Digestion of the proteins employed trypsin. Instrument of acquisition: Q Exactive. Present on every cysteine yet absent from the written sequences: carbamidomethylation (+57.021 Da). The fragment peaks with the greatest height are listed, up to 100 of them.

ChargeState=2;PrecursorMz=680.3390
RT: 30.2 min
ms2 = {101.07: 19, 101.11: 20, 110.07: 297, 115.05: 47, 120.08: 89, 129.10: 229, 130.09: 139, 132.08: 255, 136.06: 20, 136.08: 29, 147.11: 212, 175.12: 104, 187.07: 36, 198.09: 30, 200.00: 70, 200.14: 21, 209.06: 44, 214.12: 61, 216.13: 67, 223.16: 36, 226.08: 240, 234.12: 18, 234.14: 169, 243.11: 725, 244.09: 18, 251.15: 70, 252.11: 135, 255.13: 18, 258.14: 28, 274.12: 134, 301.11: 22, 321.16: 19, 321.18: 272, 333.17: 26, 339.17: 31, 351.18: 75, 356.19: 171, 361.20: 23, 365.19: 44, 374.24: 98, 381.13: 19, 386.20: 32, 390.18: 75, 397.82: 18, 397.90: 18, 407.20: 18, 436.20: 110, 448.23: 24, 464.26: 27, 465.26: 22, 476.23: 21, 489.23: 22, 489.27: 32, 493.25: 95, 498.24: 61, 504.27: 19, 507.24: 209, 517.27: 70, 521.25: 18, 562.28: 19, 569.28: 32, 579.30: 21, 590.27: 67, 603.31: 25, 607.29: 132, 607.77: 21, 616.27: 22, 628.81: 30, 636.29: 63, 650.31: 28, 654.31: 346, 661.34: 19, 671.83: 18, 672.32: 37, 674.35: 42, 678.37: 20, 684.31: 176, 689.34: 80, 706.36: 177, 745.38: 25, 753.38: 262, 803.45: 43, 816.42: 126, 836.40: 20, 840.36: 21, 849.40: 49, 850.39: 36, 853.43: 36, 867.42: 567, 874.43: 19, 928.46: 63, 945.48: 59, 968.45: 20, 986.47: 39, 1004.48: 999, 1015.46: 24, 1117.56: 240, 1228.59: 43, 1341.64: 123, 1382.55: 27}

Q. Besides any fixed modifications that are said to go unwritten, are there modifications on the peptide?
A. No.

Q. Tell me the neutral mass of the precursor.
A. Evaluating 2 × (m/z − 1.00728) gives 1358.663 Da.

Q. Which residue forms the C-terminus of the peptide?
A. K (lysine).

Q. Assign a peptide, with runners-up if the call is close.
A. NQIHNVFADSSK (confidence 0.99)

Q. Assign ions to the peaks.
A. 1004.48: y9, 243.11: b2, 867.42: y8, 654.31: y6, 110.07: H immonium, 321.18: y3, 753.38: y7, 226.08: b2-NH3, 1117.56: y10, 129.10: y1-H2O, 147.11: y1, 507.24: y5, 706.36: b6, 356.19: b3, 234.14: y2, 130.09: y1-NH3, 252.11: HN internal, 607.29: b5, 436.20: y4, 493.25: b4, 120.08: F immonium, 689.34: b6-NH3, 351.18: HNV internal, 251.15: IH internal, 590.27: b5-NH3, 216.13: y2-H2O, 636.29: y6-H2O, 498.24: HNVF internal, 214.12: NV internal, 849.40: y8-H2O, 365.19: IHN internal, 1228.59: y11-NH3, 986.47: y9-H2O, 223.16: IH-CO internal, 187.07: AD internal, 853.43: b7, 850.39: y8-NH3, 339.17: b3-NH3, 464.26: IHNV internal, 489.23: y5-H2O, 465.26: a4, 476.23: b4-NH3, 579.30: a5, 101.11: K immonium, 678.37: a6, 836.40: b7-NH3, 101.07: Q immonium, 671.83: precursor-NH3++